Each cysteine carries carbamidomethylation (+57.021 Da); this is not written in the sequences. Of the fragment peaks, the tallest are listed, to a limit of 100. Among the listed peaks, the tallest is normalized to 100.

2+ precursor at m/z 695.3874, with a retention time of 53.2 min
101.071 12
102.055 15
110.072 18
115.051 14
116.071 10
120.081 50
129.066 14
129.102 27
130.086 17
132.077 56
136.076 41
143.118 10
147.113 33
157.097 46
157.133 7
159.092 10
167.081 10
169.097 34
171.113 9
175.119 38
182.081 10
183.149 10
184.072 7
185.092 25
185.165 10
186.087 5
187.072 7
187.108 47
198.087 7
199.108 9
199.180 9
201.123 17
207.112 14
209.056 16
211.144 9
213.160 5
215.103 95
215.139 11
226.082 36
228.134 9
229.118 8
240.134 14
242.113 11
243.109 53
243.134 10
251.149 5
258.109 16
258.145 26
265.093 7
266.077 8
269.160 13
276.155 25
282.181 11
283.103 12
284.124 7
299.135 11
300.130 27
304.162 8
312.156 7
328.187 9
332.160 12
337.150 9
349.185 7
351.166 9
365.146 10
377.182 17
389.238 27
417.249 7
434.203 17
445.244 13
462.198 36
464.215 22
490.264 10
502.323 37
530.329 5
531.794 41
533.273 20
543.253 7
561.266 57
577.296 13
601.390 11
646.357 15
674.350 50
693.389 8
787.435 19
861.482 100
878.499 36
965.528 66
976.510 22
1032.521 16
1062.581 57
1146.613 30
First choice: VDLPSGGYVIIEK
Posterior probability: 0.99
Also possible: none found
Theoretical neutral mass: 1388.7551 Da | Intensity explained: 39% | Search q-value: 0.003 | Precursor neutral mass: 1388.760 Da
Matched peaks: 102.06 is imm E; 129.10 is y1-H2O; 130.09 is y1-NH3; 136.08 is imm Y; 147.11 is y1; 187.11 is a2; 215.10 is b2; 242.11 is PSG internal; 258.15 is y2-H2O; 276.16 is y2; 299.14 is PSGG internal; 328.19 is b3; 365.15 is SGGY internal; 377.18 is GGYV internal; 389.24 is y3; 462.20 is PSGGY internal; 502.32 is y4; 531.79 is y10++; 561.27 is PSGGYV internal; 601.39 is y5; 878.50 is y8; 965.53 is y9; 1062.58 is y10

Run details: The sample was sourced from Synechococcus elongatus PCC 7942 = FACHB-805. Conditions of this sample: strain: PCC 7942; material: isolated thylakoid membranes; genotype: wild type; medium: BG11; treatment: growth light (40 µmol photons m-2 s-1); time: 14 days. Protease used: trypsin. Recorded on Q Exactive.